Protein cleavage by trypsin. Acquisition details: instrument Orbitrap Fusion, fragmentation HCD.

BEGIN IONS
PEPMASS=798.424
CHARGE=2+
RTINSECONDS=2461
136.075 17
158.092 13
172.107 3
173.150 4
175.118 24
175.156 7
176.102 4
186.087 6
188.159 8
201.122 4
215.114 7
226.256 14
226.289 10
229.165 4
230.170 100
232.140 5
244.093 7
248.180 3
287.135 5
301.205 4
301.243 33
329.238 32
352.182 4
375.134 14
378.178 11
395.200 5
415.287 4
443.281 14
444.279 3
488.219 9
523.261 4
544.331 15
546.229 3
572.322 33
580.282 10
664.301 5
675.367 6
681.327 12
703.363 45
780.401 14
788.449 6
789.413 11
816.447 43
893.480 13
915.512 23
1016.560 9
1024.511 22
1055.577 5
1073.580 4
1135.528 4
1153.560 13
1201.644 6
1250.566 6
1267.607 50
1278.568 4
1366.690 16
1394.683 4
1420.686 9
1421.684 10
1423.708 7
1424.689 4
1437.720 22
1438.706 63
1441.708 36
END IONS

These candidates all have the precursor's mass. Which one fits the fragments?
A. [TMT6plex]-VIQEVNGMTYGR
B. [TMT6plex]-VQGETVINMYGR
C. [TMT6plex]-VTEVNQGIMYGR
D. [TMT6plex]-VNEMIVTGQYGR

It's D: [TMT6plex]-VNEMIVTGQYGR.

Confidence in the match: 0.99
Labelled peaks:
immonium Y 136.075
y1-NH3 158.092
y1 175.118
int. GQ 186.087
int. VT 201.122
y2-NH3 215.114
tag ion 230.170
y2 232.140
int. NE 244.093
int. TGQ 287.135
a1 301.243
b1 329.238
int. NEM 375.134
y3-NH3 378.178
y3 395.200
a2 415.287
b2 443.281
int. NEMI 488.219
y4 523.261
a3 544.331
b3 572.322
y5 580.282
y6-NH3 664.301
a4 675.367
y6 681.327
b4 703.363
y7 780.401
a5 788.449
parent-H2O^2 789.413
b5 816.447
y8 893.480
b6 915.512
b7 1016.560
y9 1024.511
b8-H2O 1055.577
b8 1073.580
y10 1153.560
b9 1201.644
y11-NH3 1250.566
y11 1267.607